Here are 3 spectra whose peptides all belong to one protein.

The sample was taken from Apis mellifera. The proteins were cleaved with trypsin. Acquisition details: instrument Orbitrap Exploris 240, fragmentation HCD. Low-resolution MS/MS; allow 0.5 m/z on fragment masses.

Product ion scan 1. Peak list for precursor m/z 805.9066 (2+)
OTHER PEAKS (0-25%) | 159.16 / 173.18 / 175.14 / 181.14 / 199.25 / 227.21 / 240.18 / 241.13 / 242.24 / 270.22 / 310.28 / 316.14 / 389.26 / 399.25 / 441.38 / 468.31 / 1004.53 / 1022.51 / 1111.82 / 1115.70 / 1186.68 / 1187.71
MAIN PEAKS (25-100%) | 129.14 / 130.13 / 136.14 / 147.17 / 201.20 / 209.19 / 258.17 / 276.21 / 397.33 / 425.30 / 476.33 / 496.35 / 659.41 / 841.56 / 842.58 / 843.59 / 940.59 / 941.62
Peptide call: SSLHAYFESLSIEK
How sure: near certain
Other candidates: n/a
Fragment annotation: y2 at 276.21; y3 at 389.26; y4 at 476.33; y9 at 1115.70; y10 at 1186.68; b2 at 175.14; b4 at 425.30; b5 at 496.35; b6 at 659.41; b9 at 1022.51; y1-18 at 129.14; y1-17 at 130.13; y2-18 at 258.17; b3-18 at 270.22; b9-18 at 1004.53; a4 at 397.33; y1 or a2 at 147.17; immonium Y at 136.14

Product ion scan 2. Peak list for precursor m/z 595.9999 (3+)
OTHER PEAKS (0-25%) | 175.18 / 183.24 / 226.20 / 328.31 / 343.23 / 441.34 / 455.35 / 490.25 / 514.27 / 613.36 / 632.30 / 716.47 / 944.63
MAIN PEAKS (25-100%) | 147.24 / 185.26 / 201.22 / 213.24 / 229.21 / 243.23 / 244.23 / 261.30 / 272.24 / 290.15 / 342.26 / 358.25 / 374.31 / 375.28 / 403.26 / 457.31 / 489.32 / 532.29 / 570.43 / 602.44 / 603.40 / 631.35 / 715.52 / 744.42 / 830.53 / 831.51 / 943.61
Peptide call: SSDIEVLVLDILDINK
How sure: near certain
Other candidates: n/a
Fragment annotation: y1 at 147.24; y2 at 261.30; y3 at 374.31; y4 at 489.32; y5 at 602.44; y6 at 715.52; y6^2 at 358.25; y7 at 830.53; y8 at 943.61; b2 at 175.18; b3 at 290.15; b4 at 403.26; b5 at 532.29; b6 at 631.35; b7 at 744.42; y2-18 at 243.23; b5-18 at 514.27; b6-18 at 613.36; y4 isotope at 490.25; y5 isotope at 603.40; b6 isotope at 632.30; y7 isotope at 831.51; y8 isotope at 944.63

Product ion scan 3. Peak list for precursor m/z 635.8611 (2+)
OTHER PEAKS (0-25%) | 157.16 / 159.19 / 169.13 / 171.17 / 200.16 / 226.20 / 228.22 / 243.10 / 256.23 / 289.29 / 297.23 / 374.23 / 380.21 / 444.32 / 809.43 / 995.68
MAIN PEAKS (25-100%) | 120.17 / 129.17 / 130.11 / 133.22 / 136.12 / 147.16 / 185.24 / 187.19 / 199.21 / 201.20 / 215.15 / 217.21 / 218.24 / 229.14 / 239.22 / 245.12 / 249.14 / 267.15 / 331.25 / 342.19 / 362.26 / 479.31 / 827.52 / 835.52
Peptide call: HELVFNSIIAK
How sure: near certain
Other candidates: n/a
Fragment annotation: y1 at 147.16; y2 at 218.24; y3 at 331.25; y4 at 444.32; b2 at 267.15; b3 at 380.21; b4 at 479.31; b7 at 827.52; y1-18 at 129.17; y2-17 at 201.20; b2-18 at 249.14; b3-18 at 362.26; b7-18 at 809.43; a2 at 239.22; immonium F at 120.17

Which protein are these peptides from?
Dehydrogenase/reductase SDR family member 7 (411863, A0A7M7R794).

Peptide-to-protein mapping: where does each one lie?
SSDIEVLVLDILDINK (99-114), HELVFNSIIAK (115-125), SSLHAYFESLSIEK (205-218).

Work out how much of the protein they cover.
41 of 329 residues; coverage 12%.